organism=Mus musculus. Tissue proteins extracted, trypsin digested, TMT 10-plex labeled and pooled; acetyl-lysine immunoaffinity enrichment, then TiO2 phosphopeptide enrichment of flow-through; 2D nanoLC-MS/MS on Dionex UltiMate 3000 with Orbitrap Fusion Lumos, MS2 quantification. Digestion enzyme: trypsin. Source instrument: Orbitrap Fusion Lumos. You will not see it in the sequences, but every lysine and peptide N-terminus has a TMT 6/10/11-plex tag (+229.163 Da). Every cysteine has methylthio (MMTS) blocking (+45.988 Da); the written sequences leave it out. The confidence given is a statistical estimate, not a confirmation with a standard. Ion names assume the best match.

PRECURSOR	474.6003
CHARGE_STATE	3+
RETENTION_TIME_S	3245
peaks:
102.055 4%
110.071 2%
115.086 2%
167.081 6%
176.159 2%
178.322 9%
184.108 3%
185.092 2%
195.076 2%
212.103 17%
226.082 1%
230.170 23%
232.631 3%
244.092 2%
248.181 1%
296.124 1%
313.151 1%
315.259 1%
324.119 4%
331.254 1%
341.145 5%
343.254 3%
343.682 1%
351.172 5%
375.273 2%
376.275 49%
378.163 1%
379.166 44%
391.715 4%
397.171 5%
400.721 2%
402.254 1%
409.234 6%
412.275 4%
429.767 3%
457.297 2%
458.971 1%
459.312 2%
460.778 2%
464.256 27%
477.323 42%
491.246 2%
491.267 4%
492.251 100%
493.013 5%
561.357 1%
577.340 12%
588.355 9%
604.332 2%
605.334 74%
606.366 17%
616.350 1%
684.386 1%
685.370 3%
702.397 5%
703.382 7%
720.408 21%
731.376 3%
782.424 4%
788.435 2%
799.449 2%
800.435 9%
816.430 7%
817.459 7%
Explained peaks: 376.275 [y1]; 477.323 [y2]; 606.366 [y3]; 720.408 [y4]; 817.459 [y5]; 409.234 [y5^2]; 379.166 [b1]; 492.251 [b2]; 605.334 [b3]; 816.430 [b5]; 459.312 [y2-18]; 588.355 [y3-18]; 702.397 [y4-18]; 703.382 [y4-17]; 799.449 [y5-18]; 800.435 [y5-17]; 400.721 [y5-17^2]; 351.172 [a1]; 464.256 [a2]; 577.340 [a3]; 788.435 [a5]; 184.108 [internal-PN-28]; 212.103 [internal-PN]; 226.082 [internal-NE-18]; 244.092 [internal-NE]; 341.145 [internal-PNE]; 102.055 [imm. E]; 230.170 [cleaved tag]
Match: CIIPNETK (50%) / CLIPNETK (50%)
The I/L forms fit the peaks equally well.
Precursor neutral mass: 1420.779 Da